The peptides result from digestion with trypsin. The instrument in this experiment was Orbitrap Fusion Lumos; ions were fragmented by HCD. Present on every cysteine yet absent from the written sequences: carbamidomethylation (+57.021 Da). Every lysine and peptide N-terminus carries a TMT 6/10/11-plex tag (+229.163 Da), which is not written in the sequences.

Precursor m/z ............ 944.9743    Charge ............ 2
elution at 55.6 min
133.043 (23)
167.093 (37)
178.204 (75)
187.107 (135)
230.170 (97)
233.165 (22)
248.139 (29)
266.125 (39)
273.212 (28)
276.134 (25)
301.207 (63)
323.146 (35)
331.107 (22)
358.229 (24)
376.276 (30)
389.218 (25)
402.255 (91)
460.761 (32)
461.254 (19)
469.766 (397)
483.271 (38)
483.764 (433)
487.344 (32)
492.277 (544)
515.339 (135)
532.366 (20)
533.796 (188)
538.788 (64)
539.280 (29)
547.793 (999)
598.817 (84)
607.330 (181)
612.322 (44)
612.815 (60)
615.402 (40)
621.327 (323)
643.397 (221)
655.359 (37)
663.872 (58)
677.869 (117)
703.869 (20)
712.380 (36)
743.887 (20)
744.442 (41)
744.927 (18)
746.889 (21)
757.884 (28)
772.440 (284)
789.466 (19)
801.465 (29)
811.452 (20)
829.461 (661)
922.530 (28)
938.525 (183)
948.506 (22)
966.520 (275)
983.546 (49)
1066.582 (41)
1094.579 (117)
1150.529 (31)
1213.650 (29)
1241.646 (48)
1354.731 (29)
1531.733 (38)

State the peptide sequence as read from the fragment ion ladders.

Given a precursor m/z of 944.9743 and a charge of 2+, the neutral mass equals 1887.934 Da.

b ions: N-terminus first, starting mass one proton (1.007):
b1 301.207: +300.200 = A with the terminal +229.16
b2 402.255: +101.048 = T
b3 515.339: +113.084 = L/I
b4 643.397: +128.058 = Q
b5 772.440: +129.043 = E
b6 829.461: +57.021 = G
b7 966.520: +137.059 = H
b8 1094.579: +128.059 = Q
b9 1241.646: +147.067 = F
b10 1354.731: +113.085 = L/I
Subtracting water and the last b ion from MH+: 516.20 = unidentified residues

Result: ATLQEGHQFL(516.20 Da), incomplete where a mass is shown. L is written for L/I.

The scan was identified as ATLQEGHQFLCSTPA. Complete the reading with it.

516.20 Da is C[+57.0215]STPA, whose residues add up to 516.200.
Its calculated mass is 1887.935 Da, and the precursor gives 1887.934.

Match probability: 99%
Annotated peaks: 547.793 b8²⁺, 829.461 b6, 483.764 b7²⁺, 621.327 b9²⁺, 772.440 b5, 966.520 b7, 643.397 b4, 938.525 a7, 187.107 y2, 515.339 b3, 677.869 b10²⁺, 1094.579 b8, 230.170 intact tag, 402.255 b2, 538.788 b8-H2O²⁺, 301.207 b1, 612.815 b9-NH3²⁺, 1241.646 b9, 612.322 b9-H2O²⁺, 1066.582 a8, 744.442 a5, 615.402 a4, 266.125 int HQ, 323.146 int GHQ, 487.344 a3, 1213.650 a9, 1354.731 b10, 539.280 b8-NH3²⁺, 801.465 a6, 248.139 int QF-CO, 273.212 a1, 757.884 b11²⁺, 276.134 int QF, 389.218 int QFL, 133.043 imm. C(cam), 948.506 b7-H2O, 811.452 b6-H2O